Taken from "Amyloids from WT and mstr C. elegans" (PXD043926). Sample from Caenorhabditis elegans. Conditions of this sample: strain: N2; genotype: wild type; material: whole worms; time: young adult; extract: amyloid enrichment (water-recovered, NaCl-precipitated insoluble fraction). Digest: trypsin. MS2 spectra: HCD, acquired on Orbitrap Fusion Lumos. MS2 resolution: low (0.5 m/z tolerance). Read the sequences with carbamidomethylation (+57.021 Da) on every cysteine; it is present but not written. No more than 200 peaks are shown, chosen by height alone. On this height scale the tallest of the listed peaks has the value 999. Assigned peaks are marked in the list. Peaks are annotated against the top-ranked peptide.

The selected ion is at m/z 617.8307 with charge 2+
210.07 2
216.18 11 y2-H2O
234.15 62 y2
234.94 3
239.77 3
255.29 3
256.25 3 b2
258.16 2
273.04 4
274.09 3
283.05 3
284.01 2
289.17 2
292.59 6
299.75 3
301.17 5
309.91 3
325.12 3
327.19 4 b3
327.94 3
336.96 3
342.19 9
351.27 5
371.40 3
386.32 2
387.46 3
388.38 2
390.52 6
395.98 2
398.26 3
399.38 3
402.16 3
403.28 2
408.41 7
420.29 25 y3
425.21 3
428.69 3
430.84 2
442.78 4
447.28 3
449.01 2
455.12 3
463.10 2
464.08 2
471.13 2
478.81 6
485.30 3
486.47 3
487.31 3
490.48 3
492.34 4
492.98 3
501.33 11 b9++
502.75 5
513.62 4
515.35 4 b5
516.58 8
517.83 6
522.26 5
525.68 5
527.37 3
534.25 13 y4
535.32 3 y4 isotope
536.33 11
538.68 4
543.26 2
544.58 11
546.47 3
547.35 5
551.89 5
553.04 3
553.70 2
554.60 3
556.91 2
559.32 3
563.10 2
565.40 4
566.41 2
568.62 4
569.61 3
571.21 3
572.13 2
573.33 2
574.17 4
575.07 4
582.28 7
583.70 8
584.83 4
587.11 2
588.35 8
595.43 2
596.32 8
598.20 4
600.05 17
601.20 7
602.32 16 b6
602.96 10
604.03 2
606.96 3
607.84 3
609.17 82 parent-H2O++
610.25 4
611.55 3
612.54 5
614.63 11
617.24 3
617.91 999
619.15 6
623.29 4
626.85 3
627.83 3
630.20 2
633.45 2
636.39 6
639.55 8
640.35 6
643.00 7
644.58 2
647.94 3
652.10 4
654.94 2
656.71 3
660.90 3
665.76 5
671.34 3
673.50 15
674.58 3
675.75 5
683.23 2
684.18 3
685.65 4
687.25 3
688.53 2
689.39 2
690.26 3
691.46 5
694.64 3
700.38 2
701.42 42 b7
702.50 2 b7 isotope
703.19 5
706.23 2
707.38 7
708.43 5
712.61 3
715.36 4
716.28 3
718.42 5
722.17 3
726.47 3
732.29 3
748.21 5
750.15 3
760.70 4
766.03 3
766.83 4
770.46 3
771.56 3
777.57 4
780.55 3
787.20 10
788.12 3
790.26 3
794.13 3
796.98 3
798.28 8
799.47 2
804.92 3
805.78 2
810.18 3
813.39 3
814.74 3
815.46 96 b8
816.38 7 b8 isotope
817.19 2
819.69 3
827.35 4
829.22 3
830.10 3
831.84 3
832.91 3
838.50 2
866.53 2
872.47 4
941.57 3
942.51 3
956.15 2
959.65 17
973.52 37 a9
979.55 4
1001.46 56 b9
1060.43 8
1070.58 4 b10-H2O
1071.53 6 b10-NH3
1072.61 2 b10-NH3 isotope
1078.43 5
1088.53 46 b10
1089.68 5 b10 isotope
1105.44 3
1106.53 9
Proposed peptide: RVATSSVNWSK (very strong, 99%)
PTMs: none | Formula: C53H87N17O17 | Precursor mass error: +0.2 ppm | Explained intensity: 24% | Backbone bonds with an ion: 8 of 10 | Protein match: ATP synthase subunit d, mitochondrial (atp-5, Q17763) | Protein positions: 7-17 | Neutral mass: 1233.647 Da